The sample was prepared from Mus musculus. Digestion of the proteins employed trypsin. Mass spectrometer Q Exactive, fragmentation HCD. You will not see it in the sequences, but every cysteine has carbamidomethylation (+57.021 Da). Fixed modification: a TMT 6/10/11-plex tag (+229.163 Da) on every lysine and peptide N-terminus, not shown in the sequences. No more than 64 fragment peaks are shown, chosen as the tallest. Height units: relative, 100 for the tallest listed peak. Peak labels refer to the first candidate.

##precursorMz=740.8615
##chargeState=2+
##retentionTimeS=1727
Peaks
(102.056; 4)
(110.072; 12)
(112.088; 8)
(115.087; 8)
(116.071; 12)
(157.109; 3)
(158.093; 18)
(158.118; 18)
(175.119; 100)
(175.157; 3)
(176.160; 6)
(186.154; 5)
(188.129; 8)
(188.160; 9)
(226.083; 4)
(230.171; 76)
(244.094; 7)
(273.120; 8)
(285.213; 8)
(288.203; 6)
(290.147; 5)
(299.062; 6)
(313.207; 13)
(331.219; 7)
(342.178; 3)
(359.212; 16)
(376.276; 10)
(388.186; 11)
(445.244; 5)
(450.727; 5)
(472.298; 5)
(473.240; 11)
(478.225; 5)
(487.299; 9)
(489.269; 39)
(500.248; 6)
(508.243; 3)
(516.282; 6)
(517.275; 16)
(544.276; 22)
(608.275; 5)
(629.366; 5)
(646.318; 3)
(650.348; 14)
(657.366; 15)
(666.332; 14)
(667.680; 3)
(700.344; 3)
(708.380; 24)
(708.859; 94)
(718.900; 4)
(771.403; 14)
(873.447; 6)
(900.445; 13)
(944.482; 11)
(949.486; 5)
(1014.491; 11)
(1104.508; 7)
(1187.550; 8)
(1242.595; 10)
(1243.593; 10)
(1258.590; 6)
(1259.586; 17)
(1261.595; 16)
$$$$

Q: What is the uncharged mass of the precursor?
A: In daltons, 1479.708, from (m/z − 1.00728) × 2.

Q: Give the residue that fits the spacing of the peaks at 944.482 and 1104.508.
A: Difference 160.026, in line with cysteine (C) with carbamidomethylation (residue mass 160.031).

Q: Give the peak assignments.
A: 175.119: y1, 708.859: parent-64(2+), 230.171: whole tag, 544.276: b3-64, 158.093: y1-17, 517.275: y4, 771.403: b5-64, 900.445: b6-64, 944.482: y8, 473.240: b2-64, 1014.491: b7-64, 1243.593: b9-64 iso1, 1242.595: b9-64, 112.088: imm R-17, 273.120: y2-17, 1104.508: y9, 873.447: y7, 500.248: y4-17, 290.147: y2, 608.275: b3, 102.056: imm E, 157.109: y1-18, 646.318: y5

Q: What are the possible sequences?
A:
* M[Oxidation]CALNENIDR - high